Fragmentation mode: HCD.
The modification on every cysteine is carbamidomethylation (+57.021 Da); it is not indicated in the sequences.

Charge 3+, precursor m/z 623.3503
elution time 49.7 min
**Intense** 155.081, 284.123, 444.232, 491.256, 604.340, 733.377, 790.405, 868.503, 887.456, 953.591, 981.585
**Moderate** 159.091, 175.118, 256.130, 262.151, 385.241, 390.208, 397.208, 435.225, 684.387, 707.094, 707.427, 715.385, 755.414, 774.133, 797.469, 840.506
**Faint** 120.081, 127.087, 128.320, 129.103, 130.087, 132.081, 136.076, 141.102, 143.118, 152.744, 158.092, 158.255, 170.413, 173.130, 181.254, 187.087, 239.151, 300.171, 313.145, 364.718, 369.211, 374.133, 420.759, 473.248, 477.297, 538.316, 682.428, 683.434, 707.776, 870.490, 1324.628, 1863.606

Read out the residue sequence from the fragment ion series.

The precursor m/z of 623.3503 at charge 3+ translates to a neutral mass of 1867.029 Da.

y ions read from the C-terminal end; the starting point is water plus a proton (19.018):
y1 175.118: +156.100 = R
y2 262.151: +87.033 = S
y3 390.208: +128.057 = Q
y4 491.256: +101.048 = T
y5 604.340: +113.084 = L/I
y6 733.377: +129.037 = E
y7 790.405: +57.028 = G
y8 887.456: +97.051 = P
The gap from the last y ion to the whole peptide (MH+) is 980.58, which corresponds to a gap of unknown composition

The b series goes from the N-terminus, and its starting value is a proton (1.007):
b? 684.387: +683.380 = a gap of unknown composition
b? 797.469: +113.082 = L/I
b? 868.503: +71.034 = A
b? 981.585: +113.082 = L/I

Combined: [683.380]LALPGELTQSR. These steps give only the mass of each gap. L is written for L/I.

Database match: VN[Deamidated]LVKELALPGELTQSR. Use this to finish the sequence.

VN[Deamidated]LVKE weighs 683.385, for the gap of 683.380.
The peptide's calculated mass is 1867.041 Da.

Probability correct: 90%
Explained peaks: 127.087 [internal PG-28], 155.081 [internal PG], 158.092 [y1-17], 175.118 [y1], 262.151 [y2], 284.123 [internal PGE], 390.208 [y3], 397.208 [internal LPGE], 435.225 [y8-18^2+], 444.232 [y8^2+], 473.248 [y4-18], 491.256 [y4], 538.316 [b5-17], 604.340 [y5], 684.387 [b6], 733.377 [y6], 790.405 [y7], 797.469 [b7], 868.503 [b8], 887.456 [y8], 981.585 [b9]